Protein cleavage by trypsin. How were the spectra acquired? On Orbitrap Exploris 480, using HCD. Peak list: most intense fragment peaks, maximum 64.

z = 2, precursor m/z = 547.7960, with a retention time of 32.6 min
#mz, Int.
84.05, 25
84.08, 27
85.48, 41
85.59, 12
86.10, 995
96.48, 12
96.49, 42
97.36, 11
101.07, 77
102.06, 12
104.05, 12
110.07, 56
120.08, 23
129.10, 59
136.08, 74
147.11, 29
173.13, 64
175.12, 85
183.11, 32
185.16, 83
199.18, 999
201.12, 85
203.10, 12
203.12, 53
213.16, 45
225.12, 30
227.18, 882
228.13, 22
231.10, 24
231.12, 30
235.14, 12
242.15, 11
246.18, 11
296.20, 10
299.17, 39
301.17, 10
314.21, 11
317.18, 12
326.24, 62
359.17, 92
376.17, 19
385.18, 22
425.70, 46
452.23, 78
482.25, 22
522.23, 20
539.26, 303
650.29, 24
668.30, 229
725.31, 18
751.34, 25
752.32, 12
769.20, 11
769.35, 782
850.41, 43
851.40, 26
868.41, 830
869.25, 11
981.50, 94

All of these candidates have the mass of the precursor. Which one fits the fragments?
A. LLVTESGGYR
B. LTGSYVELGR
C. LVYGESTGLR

Answer: A
Matching the b and y ions to the spectrum gives 10 for A, 2 for B and 3 for C.

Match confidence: very strong, 99%
Marked peaks:
mz,ion
175.12,y1
452.23,y4
539.26,y5
668.30,y6
769.35,y7
385.18,y7 2+
868.41,y8
981.50,y9
227.18,b2
326.24,b3
522.23,y5-NH3
650.29,y6-H2O
751.34,y7-H2O
752.32,y7-NH3
376.17,y7-H2O 2+
851.40,y8-NH3
425.70,y8-H2O 2+
482.25,y9-H2O 2+
199.18,a2
173.13,int(VT-CO)
183.11,int(VT-H2O)
185.16,int(LV-CO)
201.12,int(VT)
203.10,int(TE-CO)
213.16,int(LV)
231.10,int(TE)
84.05,Imm-E-H2O
86.10,Imm-L/I
102.06,Imm-E
136.08,Imm-Y